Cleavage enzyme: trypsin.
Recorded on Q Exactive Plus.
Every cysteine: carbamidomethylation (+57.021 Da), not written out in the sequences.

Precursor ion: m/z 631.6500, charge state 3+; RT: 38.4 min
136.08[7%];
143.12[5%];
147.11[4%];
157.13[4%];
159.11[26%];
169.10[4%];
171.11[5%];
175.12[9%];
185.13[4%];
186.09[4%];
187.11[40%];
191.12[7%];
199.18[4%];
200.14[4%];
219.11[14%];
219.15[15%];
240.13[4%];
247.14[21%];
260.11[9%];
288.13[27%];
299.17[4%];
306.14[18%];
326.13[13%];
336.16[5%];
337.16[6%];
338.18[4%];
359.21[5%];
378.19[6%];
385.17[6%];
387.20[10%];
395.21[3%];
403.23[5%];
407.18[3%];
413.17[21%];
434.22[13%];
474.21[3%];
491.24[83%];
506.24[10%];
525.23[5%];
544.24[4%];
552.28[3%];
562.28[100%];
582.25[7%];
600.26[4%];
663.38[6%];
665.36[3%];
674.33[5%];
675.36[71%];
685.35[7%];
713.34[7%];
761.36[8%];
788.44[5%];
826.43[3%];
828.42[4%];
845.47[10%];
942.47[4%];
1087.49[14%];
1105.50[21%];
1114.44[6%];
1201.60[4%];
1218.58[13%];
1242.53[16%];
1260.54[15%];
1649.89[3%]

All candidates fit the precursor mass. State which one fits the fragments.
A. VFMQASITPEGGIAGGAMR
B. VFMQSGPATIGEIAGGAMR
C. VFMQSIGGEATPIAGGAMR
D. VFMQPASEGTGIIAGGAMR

D fits best. Matched b and y fragment ions: 11 for A, 10 for B, 10 for C and 15 for D.

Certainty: high
Peak labels: y6 562.28; y5 491.24; y7 675.36; b11 1105.50; b2 247.14; a2 219.15; b11-H2O 1087.49; b12 1218.58; y4 434.22; y9 845.47; b4 506.24; y1 175.12; internal-MQ 260.11; b7 761.36; y15-H2O 2+ 685.35; internal-PASE 385.17; b3 378.19; b6 674.33; internal-GI-CO 143.12; internal-GI 171.11; y8 788.44; y7 2+ 338.18; internal-PA 169.10; internal-IA 185.13; internal-AGG 186.09; internal-IAGG 299.17; internal-IA-CO 157.13; y13-H2O 1201.60; internal-FMQ 407.18; y5-NH3 474.21